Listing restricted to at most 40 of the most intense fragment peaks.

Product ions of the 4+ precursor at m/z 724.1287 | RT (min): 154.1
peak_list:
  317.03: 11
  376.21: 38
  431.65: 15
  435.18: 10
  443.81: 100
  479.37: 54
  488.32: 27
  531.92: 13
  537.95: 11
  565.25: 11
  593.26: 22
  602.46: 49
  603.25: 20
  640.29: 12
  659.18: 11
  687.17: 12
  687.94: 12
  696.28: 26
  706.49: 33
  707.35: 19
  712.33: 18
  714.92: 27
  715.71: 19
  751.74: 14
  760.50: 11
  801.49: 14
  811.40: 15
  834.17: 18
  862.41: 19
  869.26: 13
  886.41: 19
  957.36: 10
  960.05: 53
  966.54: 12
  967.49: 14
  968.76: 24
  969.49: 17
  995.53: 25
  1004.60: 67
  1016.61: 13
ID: HNVEVLGILSDDVETDTVAPGENLK(+229.16)
Probability correct: 99%
Close rivals: none
Theoretical neutral mass: 2892.4919 Da | Error: -2.2 ppm | Intensity explained: 60% | Neutral mass: 2892.486 Da
Ions assigned:
y1+	376.21
b8++	431.65
y6++	443.81
y7++	479.37
b9++	488.32
b10++	531.92
b13++	696.28
y12++ or b14-H2O++	751.74
y13++	801.49
b15++	811.40
b8+	862.41
b16++ or y6-NH3+	869.26
y6+	886.41
y7+	957.36
y16++	960.05
b18++	968.76
b19-H2O++	995.53
b19++	1004.60
y17++	1016.61

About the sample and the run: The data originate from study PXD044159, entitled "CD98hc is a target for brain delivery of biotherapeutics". The sample is from Homo sapiens. Protein cleavage by trypsin. Acquisition: CID on Orbitrap Fusion. MS2 resolution: low (0.5 m/z tolerance).